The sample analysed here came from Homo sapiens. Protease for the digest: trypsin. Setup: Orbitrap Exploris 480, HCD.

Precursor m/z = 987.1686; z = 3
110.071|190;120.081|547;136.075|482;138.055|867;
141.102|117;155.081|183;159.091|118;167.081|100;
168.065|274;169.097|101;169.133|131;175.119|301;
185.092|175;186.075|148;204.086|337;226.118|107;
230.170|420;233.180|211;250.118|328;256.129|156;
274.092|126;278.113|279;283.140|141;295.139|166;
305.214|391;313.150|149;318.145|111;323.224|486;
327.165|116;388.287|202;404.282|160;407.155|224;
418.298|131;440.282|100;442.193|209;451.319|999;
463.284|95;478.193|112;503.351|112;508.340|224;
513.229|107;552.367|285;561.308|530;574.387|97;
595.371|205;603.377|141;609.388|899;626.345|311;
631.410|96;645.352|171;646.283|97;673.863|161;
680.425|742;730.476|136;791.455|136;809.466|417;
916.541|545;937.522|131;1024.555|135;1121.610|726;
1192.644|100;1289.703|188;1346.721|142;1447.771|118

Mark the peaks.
[(451.319, "y1 +K(tmtpro)"), (552.367, "y2 +T"), (609.388, "y3 +G"), (680.425, "y4 +A"), (809.466, "y5 +E"), (937.522, "y6 +Q"), (1024.555, "y7 +S"), (1121.610, "y8 +P"), (561.308, "y8++"), (1192.644, "y9 +A"), (1289.703, "y10 +P"), (645.352, "y10++"), (1346.721, "y11 +G"), (673.863, "y11++"), (1447.771, "y12 +T"), (278.113, "b2 +NY"), (407.155, "b3 +E"), (478.193, "b4 +A"), (791.455, "y5-H2O"), (646.283, "b6-H2O"), (250.118, "a2"), (141.102, "internal PA-CO"), (155.081, "internal GP"), (167.081, "internal PS-H2O"), (169.097, "internal PA"), (185.092, "internal PS"), (226.118, "internal GPA"), (256.129, "internal TGP"), (295.139, "internal PSQ-H2O"), (313.150, "internal PSQ"), (327.165, "internal TGPA"), (442.193, "internal PSQE"), (513.229, "internal PSQEA"), (120.081, "immonium F"), (136.075, "immonium Y"), (305.214, "whole tag")]

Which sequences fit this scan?
NYEASVDSLTFSVVTGPAPSQEAGTK(tmtpro)
ID confidence: very strong

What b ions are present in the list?
b2, b3 and b4.

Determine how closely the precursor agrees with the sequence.
Theoretical m/z 987.1667; mass error +1.9 ppm.

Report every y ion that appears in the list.
y1, y2, y3, y4, y5, y6, y7, y8, y9, y10, y11 and y12.